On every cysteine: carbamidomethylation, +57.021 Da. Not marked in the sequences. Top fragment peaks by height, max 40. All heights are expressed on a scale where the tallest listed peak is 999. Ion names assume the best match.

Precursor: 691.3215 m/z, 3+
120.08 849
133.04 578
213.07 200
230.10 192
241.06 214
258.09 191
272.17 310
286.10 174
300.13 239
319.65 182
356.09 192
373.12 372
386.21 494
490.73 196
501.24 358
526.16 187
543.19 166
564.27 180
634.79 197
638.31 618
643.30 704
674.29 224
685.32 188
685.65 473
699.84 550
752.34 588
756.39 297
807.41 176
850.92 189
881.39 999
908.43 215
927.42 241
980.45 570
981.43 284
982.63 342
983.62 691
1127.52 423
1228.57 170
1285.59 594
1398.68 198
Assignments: [(272.17, "y2 +PR"), (386.21, "y3 +N"), (501.24, "y4 +D"), (638.31, "y5 +H"), (319.65, "y5++"), (752.34, "y6 +N"), (881.39, "y7 +E"), (980.45, "y8 +V"), (490.73, "y8++"), (1127.52, "y9 +F"), (564.27, "y9++"), (1228.57, "y10 +T"), (1285.59, "y11 +G"), (643.30, "y11++"), (1398.68, "y12 +L"), (699.84, "y12++"), (756.39, "y13++ +L"), (258.09, "b2 +CP"), (373.12, "b3 +D"), (674.29, "b6 +STL"), (634.79, "y11-NH3++"), (543.19, "b5-H2O"), (927.42, "b9-H2O"), (133.04, "a1"), (230.10, "a2"), (685.32, "p-H2O+++"), (685.65, "p-NH3+++"), (120.08, "F immonium")]
Call: CPDSTLLGTFVENHDNPR
Conf.: firm
Cleavages seen: 14 of 17 | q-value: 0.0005 | Neutral mass: 2070.943 Da | Order taken from the database: C1-P2, S4-T5, P17-R18

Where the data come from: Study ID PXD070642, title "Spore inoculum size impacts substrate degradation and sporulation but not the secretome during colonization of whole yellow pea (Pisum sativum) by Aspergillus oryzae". The study's record names Lathyrus oleraceus and Aspergillus oryzae RIB40. Experimental condition: material: aqueous extract of colonized pea; time: 7 days; medium: whole yellow pea (solid-state fermentation). Proteolysis was carried out with trypsin. The instrument used was Orbitrap Exploris 480.